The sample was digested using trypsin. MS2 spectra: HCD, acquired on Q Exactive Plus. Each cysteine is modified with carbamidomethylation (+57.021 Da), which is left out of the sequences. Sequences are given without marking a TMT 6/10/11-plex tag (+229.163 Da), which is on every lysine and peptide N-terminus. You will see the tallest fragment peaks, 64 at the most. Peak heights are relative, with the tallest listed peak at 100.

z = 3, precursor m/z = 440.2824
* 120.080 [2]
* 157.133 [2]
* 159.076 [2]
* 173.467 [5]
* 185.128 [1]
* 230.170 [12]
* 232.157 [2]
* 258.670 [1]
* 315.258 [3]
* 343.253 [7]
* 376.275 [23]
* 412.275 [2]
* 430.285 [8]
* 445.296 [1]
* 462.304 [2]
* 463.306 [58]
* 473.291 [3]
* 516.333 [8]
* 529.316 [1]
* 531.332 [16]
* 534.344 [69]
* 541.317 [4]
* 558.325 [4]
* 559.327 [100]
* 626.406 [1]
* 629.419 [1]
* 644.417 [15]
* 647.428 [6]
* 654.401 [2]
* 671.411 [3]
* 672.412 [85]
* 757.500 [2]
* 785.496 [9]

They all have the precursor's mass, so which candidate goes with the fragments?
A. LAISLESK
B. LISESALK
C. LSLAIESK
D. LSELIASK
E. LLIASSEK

D.

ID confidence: high, 99%
Fragment assignments: IA-CO internal 157.133 | AS internal 159.076 | IA internal 185.128 | cleaved tag 230.170 | y2^2+ 232.157 | y3-H2O^2+ 258.670 | a1 315.258 | b1 343.253 | y1 376.275 | b2-H2O 412.275 | b2 430.285 | y2-H2O 445.296 | y2 463.306 | y3-H2O 516.333 | a3 531.332 | y3 534.344 | b3-H2O 541.317 | b3 559.327 | y4-H2O 629.419 | a4 644.417 | y4 647.428 | b4-H2O 654.401 | b4 672.412 | a5 757.500 | b5 785.496